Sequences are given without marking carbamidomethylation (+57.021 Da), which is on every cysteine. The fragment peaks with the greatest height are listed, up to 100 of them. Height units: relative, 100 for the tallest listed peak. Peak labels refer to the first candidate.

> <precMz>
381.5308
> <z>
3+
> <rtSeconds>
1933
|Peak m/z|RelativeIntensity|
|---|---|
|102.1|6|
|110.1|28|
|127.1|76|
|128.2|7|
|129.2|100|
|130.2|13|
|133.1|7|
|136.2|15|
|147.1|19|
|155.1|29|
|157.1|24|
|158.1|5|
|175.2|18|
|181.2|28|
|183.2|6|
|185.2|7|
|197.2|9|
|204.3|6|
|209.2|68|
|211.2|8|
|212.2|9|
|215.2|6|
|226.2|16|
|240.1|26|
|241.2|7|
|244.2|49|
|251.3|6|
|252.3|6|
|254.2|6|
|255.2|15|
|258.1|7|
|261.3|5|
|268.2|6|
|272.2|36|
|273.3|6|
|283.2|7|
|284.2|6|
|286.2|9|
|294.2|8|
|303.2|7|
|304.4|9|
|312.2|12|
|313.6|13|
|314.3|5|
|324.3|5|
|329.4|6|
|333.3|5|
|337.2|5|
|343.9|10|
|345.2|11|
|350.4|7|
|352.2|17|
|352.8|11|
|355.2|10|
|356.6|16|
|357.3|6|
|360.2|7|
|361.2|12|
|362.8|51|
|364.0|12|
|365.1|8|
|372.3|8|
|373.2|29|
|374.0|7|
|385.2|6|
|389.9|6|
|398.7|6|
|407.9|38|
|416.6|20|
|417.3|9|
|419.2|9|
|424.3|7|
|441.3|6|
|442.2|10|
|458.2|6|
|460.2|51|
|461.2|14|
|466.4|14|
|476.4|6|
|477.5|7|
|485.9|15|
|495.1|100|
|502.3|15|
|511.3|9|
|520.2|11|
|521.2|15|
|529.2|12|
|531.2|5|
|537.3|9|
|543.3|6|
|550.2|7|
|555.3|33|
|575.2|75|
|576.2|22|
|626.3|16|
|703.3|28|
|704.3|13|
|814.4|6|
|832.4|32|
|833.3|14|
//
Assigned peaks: 175.2 (y1); 272.2 (y2); 373.2 (y3); 460.2 (y4); 575.2 (y5); 703.3 (y6); 352.2 (y6 2+); 832.4 (y7); 416.6 (y7 2+); 466.4 (y8 2+); 495.1 (y9 2+); 543.3 (y10 2+); 362.8 (y10 3+); 155.1 (b2); 157.1 (y1-H2O); 255.2 (y2-NH3); 355.2 (y3-H2O); 442.2 (y4-H2O); 814.4 (y7-H2O); 550.2 (b6-H2O); 127.1 (a2); 374.0 (y3 M+1); 461.2 (y4 M+1); 576.2 (y5 M+1); 704.3 (y6 M+1); 833.3 (y7 M+1)
Best match: GPGVEKDSTPR (0.99)
Calculated mass: 1141.5728 Da | Precursor error: -1.9 ppm | Explained intensity: 44% | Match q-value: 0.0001 | Source protein: Rab11 family-interacting protein 5 (Rab11fip5, Q6ZQ33) | Species: Mus musculus | Measured neutral mass: 1141.571 Da

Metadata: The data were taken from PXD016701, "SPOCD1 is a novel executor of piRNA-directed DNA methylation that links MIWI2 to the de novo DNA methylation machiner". Sample from Mus musculus. Sample conditions: material: foetal testis; time: embryonic day 16.5; genotype: Spocd1 HA-tagged (Spocd1HA/+); treatment: benzonase; extract: anti-HA immunoprecipitation. Protease used: trypsin. Instrument: Orbitrap Fusion Lumos, HCD. The fragment scans are low resolution (about ±0.5 m/z).